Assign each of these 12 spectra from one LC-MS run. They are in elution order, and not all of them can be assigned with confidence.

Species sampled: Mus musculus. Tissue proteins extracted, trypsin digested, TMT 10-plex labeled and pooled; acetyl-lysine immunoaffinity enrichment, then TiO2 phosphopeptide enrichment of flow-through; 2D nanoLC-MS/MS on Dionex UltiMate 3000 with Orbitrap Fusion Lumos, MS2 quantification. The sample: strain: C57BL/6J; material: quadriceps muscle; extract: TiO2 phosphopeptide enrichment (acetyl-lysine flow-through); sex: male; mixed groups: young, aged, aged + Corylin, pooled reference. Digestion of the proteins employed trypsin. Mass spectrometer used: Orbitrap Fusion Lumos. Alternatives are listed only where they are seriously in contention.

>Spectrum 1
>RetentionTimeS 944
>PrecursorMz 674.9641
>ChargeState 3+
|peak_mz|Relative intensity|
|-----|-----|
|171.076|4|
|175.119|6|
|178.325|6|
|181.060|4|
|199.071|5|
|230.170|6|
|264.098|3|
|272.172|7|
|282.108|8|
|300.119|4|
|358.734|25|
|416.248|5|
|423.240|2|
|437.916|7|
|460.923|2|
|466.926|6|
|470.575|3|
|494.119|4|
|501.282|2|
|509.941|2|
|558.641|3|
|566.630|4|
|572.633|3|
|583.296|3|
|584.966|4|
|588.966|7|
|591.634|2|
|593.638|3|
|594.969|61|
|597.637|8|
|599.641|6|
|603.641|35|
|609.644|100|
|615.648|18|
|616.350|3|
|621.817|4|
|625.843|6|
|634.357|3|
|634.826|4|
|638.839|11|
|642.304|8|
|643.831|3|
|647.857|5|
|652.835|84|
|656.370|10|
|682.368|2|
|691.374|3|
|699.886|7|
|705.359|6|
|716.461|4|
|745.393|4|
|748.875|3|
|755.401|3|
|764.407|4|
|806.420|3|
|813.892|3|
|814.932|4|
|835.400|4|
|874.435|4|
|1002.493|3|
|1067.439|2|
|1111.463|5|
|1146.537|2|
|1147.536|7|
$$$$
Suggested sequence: (+42.01)-SS(+79.97)TESPGRTS(+79.97)DK(+229.16)SPR [long shot, 35%]; or (+42.01)-S(+79.97)STESPGRTS(+79.97)DK(+229.16)SPR [long shot, 30%]; or (+42.01)-SS(+79.97)TESPGRT(+79.97)SDK(+229.16)SPR [long shot, 15%]; or (+42.01)-S(+79.97)STESPGRT(+79.97)SDK(+229.16)SPR [long shot, 15%]
Protein: Synaptophysin-like protein 2 (Sypl2, O89104)
Peak annotations for the leading candidate:
* 175.119 = y1
* 272.172 = y2
* 716.461 = y4
* 358.734 = y4++
* 416.248 = y5++
* 705.359 = y10++
* 748.875 = y11++
* 501.282 = y7-H3PO4++
* 656.370 = y10-H3PO4++
* 699.886 = y11-H3PO4++
* 764.407 = y12-H3PO4++
* 814.932 = y13-H3PO4++
* 199.071 = b2-H3PO4
* 300.119 = b3-H3PO4
* 642.304 = precursor-H3PO4+++
* 230.170 = cleaved tag

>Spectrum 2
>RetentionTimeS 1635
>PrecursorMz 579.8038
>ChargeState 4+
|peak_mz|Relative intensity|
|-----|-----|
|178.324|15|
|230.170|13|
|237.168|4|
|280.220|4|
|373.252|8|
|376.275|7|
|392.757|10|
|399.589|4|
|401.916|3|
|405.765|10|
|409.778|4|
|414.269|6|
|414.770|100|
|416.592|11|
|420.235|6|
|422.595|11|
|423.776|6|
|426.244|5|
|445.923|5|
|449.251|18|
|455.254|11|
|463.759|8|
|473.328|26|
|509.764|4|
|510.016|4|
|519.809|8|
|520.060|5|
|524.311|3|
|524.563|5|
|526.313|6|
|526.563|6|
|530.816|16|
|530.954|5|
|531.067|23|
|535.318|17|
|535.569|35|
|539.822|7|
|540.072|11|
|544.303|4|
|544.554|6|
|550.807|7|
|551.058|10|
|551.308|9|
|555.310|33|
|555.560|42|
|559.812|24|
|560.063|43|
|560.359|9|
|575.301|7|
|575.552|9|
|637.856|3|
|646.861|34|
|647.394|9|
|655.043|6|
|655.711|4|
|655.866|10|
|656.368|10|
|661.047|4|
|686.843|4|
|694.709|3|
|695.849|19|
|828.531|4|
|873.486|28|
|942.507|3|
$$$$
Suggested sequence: (+229.16)-K(+229.16)GTT(+79.97)PPRS(+79.97)PESSPK(+229.16) [near certain, 98%]
Modified residues: a TMT 6/10/11-plex tag on the N-terminus, a TMT 6/10/11-plex tag on K1, phosphorylation on T4, phosphorylation on S8 and a TMT 6/10/11-plex tag on K14
Matched intensity: 47%
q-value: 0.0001
Protein: Junctophilin-1 (Jph1, Q9ET80)
Peak annotations:
* 376.275 = y1
* 473.328 = y2
* 237.168 = y2++
* 560.359 = y3
* 647.394 = y4
* 873.486 = y6
* 695.849 = y10++
* 373.252 = b3++
* 463.759 = b4++
* 426.244 = b7+++
* 942.507 = y7-H3PO4
* 646.861 = y10-H3PO4++
* 686.843 = y10-H2O++
* 828.531 = b4-H3PO4
* 414.770 = b4-H3PO4++
* 555.310 = precursor-H3PO4++++
* 575.301 = precursor-H2O++++
* 575.552 = precursor-NH3++++
* 230.170 = cleaved tag
* 555.560 = precursor-H3PO4++++ 13C

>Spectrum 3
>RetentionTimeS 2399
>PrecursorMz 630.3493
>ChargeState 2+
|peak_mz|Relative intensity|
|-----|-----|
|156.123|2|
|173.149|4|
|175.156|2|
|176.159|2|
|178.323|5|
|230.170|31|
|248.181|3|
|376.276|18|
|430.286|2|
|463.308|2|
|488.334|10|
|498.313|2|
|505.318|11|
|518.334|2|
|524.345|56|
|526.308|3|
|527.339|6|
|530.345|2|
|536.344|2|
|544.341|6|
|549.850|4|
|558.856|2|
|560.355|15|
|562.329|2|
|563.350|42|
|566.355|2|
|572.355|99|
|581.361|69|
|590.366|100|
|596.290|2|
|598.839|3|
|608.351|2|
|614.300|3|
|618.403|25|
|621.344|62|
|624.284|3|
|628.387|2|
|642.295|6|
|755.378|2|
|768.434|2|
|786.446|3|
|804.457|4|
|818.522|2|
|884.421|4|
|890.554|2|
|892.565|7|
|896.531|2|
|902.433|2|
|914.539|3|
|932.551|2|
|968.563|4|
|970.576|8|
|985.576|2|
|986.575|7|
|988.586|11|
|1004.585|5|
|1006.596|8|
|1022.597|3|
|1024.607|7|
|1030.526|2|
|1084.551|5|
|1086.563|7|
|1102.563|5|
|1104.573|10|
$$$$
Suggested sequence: no reliable match

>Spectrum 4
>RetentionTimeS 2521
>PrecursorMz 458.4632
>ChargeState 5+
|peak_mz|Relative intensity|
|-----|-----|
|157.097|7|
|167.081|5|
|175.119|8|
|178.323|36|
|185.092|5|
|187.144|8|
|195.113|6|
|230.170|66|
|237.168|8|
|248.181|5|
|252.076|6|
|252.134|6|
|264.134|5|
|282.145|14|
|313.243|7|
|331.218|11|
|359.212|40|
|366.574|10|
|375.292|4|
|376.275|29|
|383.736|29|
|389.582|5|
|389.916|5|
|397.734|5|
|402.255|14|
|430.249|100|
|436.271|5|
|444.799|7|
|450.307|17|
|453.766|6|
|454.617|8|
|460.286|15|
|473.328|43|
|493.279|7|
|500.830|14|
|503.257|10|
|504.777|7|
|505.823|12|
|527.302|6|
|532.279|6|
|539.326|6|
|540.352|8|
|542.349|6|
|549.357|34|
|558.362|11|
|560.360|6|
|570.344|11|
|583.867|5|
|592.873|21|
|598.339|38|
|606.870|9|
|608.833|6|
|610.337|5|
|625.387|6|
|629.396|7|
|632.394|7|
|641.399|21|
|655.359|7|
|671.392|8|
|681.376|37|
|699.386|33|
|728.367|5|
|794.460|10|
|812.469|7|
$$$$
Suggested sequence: (+229.16)-EAPATLPPSPTK(+229.16)S(+79.97)PK(+229.16) [very likely, 95%]
Modified residues: a TMT 6/10/11-plex tag on the N-terminus, a TMT 6/10/11-plex tag on K12, phosphorylation on S13 and a TMT 6/10/11-plex tag on K15
Matched intensity: 67%
Protein: Nascent polypeptide-associated complex subunit alpha, muscle-specific form (Naca, P70670)
Peak annotations:
* 376.275 = y1
* 473.328 = y2
* 237.168 = y2++
* 359.212 = b1
* 430.249 = b2
* 527.302 = b3
* 598.339 = b4
* 699.386 = b5
* 812.469 = b6
* 542.349 = y3-H3PO4
* 450.307 = y4-H3PO4++
* 500.830 = y5-H3PO4++
* 549.357 = y6-H3PO4++
* 592.873 = y7-H3PO4++
* 641.399 = y8-H3PO4++
* 681.376 = b5-H2O
* 794.460 = b6-H2O
* 331.218 = a1
* 402.255 = a2
* 570.344 = a4
* 671.392 = a5
* 157.097 = int PS-CO
* 167.081 = int PS-H2O
* 185.092 = int PS
* 195.113 = int PP
* 264.134 = int PPS-H2O
* 282.145 = int PPS
* 230.170 = cleaved tag

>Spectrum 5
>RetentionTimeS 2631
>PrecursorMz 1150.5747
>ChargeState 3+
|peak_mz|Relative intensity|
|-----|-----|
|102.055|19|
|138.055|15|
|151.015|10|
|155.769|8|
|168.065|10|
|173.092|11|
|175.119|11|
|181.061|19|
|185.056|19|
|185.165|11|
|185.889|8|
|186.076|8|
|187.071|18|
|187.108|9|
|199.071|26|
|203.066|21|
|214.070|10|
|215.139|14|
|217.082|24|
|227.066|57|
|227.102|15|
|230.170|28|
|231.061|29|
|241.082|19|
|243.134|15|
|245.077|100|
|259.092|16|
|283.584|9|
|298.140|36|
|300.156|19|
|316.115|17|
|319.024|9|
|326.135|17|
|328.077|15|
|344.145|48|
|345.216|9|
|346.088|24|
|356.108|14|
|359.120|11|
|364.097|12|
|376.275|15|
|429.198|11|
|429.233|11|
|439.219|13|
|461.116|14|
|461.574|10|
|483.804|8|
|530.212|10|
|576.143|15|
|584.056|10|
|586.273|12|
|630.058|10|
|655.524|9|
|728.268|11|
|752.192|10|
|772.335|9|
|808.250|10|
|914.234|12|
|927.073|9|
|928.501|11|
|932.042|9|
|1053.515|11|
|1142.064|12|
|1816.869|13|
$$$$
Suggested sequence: none found

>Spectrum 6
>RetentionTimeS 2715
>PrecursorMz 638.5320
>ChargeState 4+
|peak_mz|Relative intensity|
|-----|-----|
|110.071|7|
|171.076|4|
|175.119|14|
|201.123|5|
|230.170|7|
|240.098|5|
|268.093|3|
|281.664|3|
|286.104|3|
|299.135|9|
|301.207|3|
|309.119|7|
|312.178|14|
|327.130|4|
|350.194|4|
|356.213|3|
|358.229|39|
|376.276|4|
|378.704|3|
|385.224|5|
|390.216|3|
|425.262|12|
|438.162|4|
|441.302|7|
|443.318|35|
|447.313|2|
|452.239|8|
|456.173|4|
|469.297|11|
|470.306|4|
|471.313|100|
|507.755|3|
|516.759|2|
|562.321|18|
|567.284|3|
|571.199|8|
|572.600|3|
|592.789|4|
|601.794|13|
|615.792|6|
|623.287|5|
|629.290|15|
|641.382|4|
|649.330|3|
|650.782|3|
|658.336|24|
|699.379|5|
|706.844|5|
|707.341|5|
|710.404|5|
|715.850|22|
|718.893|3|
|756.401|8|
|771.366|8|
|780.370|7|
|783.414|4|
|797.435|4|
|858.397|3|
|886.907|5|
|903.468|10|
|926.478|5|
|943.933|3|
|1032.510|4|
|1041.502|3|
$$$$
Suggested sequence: unidentified

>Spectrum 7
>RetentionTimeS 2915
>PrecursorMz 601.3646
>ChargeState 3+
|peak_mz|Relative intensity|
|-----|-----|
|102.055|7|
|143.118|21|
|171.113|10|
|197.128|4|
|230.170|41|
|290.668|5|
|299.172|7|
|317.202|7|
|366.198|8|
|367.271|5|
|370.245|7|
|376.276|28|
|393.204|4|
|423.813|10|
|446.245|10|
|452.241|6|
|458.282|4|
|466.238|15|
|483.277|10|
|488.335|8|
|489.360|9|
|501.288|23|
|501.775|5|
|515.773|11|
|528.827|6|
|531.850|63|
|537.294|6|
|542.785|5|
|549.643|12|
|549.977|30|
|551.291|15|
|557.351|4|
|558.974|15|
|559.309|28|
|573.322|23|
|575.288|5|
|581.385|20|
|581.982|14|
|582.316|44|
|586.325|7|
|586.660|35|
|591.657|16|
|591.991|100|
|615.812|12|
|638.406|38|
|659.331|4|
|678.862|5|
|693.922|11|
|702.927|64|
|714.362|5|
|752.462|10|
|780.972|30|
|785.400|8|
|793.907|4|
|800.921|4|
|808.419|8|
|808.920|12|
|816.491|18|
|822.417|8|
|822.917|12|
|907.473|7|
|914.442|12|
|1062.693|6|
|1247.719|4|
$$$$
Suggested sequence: unknown

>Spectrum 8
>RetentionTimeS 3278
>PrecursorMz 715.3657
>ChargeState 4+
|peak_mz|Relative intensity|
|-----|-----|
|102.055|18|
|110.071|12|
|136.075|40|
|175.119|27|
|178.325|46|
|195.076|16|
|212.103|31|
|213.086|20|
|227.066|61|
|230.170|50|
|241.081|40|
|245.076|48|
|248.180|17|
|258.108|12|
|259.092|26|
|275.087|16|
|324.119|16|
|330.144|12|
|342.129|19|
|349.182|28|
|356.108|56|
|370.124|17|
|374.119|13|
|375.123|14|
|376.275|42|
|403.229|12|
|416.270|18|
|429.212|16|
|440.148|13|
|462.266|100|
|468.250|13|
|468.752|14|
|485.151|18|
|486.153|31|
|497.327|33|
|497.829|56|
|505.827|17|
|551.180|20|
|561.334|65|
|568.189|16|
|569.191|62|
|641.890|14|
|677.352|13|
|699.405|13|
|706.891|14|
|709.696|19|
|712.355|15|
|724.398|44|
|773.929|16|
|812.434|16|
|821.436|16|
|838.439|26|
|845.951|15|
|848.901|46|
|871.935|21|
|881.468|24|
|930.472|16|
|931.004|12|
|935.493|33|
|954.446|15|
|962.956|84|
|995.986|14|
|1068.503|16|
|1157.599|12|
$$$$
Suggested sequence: unidentified

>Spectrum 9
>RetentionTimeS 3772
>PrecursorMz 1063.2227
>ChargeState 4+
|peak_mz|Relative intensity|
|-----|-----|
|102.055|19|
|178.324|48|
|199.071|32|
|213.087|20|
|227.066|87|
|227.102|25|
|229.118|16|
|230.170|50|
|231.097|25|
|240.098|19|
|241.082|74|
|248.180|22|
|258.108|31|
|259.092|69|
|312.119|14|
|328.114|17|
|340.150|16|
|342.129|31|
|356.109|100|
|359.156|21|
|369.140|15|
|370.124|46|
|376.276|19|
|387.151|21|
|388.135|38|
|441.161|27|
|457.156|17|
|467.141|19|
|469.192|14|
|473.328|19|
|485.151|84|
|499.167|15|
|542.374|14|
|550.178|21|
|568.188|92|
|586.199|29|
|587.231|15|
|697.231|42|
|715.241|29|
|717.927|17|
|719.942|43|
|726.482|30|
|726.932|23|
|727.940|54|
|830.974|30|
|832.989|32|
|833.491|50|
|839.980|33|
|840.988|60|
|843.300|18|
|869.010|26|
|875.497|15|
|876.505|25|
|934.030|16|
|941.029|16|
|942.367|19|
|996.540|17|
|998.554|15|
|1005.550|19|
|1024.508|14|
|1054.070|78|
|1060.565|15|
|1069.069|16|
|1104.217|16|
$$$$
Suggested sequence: not identified

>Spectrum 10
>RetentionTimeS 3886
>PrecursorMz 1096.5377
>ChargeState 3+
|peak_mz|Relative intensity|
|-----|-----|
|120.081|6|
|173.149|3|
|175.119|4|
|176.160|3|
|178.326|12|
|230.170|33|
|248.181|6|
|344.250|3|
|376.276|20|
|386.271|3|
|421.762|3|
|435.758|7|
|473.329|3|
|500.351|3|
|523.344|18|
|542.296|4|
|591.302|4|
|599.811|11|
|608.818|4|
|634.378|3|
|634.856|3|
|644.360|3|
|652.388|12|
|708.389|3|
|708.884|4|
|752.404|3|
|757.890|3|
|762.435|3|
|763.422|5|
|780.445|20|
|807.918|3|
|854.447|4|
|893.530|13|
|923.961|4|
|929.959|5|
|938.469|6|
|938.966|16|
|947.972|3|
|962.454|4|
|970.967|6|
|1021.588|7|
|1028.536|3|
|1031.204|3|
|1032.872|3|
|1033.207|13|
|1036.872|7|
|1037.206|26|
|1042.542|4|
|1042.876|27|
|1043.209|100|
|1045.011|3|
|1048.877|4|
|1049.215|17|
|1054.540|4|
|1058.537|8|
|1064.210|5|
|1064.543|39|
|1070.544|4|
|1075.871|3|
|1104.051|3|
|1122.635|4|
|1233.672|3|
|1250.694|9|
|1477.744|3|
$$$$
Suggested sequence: (+229.16)-RRAGAEGSS(+79.97)NVFSM(+15.99)FDQTQIQEFK(+229.16) [toss-up, 50%]; or (+229.16)-RRAGAEGS(+79.97)SNVFSM(+15.99)FDQTQIQEFK(+229.16) [long shot, 25%]; or (+229.16)-RRAGAEGSSNVFS(+79.97)M(+15.99)FDQTQIQEFK(+229.16) [long shot, 15%]
Protein: Myosin regulatory light chain 11 (Myl11, P97457)
Peak annotations for the leading candidate:
* 376.276 = y1
* 523.344 = y2
* 652.388 = y3
* 780.445 = y4
* 893.530 = y5
* 1021.588 = y6
* 1122.635 = y7
* 1250.694 = y8
* 386.271 = b1
* 435.758 = b6++
* 634.378 = y3-H2O
* 762.435 = y4-H2O
* 763.422 = y4-NH3
* 1233.672 = y8-NH3
* 938.469 = y13-H2O++
* 1045.011 = y15-H2O++
* 542.296 = b9-H3PO4++
* 120.081 = imm F
* 230.170 = cleaved tag

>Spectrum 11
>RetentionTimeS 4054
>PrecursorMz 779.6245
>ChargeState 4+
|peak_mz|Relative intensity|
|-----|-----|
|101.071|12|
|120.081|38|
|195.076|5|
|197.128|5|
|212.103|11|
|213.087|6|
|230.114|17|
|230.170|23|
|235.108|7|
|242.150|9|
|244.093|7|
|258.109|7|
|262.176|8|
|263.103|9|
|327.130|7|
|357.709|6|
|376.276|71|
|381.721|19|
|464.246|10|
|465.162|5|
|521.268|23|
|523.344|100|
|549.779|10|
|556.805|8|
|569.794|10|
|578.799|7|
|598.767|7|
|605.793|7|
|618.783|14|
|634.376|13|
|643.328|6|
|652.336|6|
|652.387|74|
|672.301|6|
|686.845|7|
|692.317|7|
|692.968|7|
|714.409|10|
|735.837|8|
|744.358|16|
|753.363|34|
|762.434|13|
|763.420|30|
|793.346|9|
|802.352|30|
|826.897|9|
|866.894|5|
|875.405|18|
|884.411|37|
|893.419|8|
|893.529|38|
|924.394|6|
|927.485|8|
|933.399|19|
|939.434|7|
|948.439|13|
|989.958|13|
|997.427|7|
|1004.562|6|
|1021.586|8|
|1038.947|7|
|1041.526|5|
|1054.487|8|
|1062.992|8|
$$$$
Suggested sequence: (+229.16)-RAGAEGSS(+79.97)NVFSMFDQTQIQEFK(+229.16) [toss-up, 45%]; or (+229.16)-RAGAEGS(+79.97)SNVFSMFDQTQIQEFK(+229.16) [toss-up, 45%]
Protein: Myosin regulatory light chain 11 (Myl11, P97457)
Peak annotations for the leading candidate:
* 376.276 = y1
* 523.344 = y2
* 262.176 = y2++
* 652.387 = y3
* 893.529 = y5
* 1021.586 = y6
* 714.409 = b5
* 357.709 = b5++
* 933.399 = b15++
* 634.376 = y3-H2O
* 762.434 = y4-H2O
* 763.420 = y4-NH3
* 381.721 = y4-H2O++
* 1004.562 = y6-NH3
* 927.485 = b8-H3PO4
* 464.246 = b8-H3PO4++
* 1041.526 = b9-H3PO4
* 521.268 = b9-H3PO4++
* 866.894 = b14-H2O++
* 924.394 = b15-H2O++
* 1038.947 = b17-H2O++
* 1062.992 = b18-H3PO4++
* 212.103 = int QT-H2O
* 230.114 = int QT
* 235.108 = int FS
* 242.150 = int QI
* 244.093 = int DQ
* 258.109 = int QE
* 263.103 = int FD
* 101.071 = imm Q
* 120.081 = imm F
* 230.170 = cleaved tag

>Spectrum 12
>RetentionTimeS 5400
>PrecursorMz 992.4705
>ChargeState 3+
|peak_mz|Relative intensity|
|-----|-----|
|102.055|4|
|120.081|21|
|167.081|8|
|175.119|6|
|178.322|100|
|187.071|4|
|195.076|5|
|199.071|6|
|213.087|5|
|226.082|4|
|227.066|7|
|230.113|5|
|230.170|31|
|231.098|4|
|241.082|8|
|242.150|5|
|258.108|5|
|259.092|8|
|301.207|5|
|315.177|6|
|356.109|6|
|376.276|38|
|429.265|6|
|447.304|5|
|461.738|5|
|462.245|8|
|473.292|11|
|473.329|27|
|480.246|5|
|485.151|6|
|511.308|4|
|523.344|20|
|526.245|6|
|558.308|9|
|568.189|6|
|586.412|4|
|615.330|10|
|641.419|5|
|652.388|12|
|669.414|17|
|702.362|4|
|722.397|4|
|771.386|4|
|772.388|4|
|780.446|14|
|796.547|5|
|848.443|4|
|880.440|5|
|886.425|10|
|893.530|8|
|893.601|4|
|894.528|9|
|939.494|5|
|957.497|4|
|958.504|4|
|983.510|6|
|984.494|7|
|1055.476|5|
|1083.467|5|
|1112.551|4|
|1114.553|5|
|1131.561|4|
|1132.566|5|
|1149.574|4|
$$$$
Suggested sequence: (+229.16)-AGAEGSS(+79.97)NVFSM(+15.99)FDQTQIQEFK(+229.16) [very likely, 85%]
Modified residues: a TMT 6/10/11-plex tag on the N-terminus, phosphorylation on S7, oxidation on M12 and a TMT 6/10/11-plex tag on K22
Matched intensity: 36%
Protein: Myosin regulatory light chain 11 (Myl11, P97457)
Peak annotations:
* 376.276 = y1
* 523.344 = y2
* 652.388 = y3
* 780.446 = y4
* 893.530 = y5
* 301.207 = b1
* 429.265 = b3
* 558.308 = b4
* 615.330 = b5
* 702.362 = b6
* 771.386 = b7-H3PO4
* 984.494 = b9-H3PO4
* 1131.561 = b10-H3PO4
* 258.108 = int GAE
* 102.055 = imm E
* 120.081 = imm F
* 230.170 = cleaved tag
* 894.528 = y5 13C
* 1132.566 = b10-H3PO4 13C